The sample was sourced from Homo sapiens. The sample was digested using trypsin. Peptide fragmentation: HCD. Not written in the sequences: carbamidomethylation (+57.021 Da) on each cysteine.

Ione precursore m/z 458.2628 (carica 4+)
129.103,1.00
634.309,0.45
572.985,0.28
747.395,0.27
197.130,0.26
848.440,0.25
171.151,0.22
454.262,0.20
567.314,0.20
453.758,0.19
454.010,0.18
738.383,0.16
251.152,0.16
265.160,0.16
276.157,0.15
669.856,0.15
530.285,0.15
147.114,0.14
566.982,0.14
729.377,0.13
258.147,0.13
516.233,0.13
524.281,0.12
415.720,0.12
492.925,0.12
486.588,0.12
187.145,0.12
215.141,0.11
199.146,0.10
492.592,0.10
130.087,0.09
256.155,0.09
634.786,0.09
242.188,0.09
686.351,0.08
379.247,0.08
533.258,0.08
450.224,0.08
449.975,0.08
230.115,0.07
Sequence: IKIHTFNKTLTQEEK (0.99)
Modified residues: none
Molecular formula: C82H136N22O25
Calculated monoisotopic mass: 1829.0047 Da
Precursor error: +9.5 ppm
Intensity explained: 78%
Protein's organism: Homo sapiens
Stretches of unproven order: T5-K8, Q12-E13
Peak labels: 147.114 (y1); 276.157 (y2); 533.258 (y4); 634.309 (y5); 747.395 (y6); 848.440 (y7); 669.856 (y11^2); 738.383 (y12^2); 492.592 (y12^3); 530.285 (y13^3); 572.985 (y14^3); 242.188 (b2); 129.103 (y1-H2O); 130.087 (y1-NH3); 258.147 (y2-H2O); 516.233 (y4-NH3); 729.377 (y6-H2O); 415.720 (y7-H2O^2); 453.758 (p-H2O^4); 454.010 (p-NH3^4); 187.145 (internal TL-CO); 197.130 (internal TL-H2O); 215.141 (internal TL); 230.115 (internal TQ); 251.152 (internal IH); 379.247 (internal KIH); 454.262 (p-NH3^4 13C); 492.925 (y12^3 13C)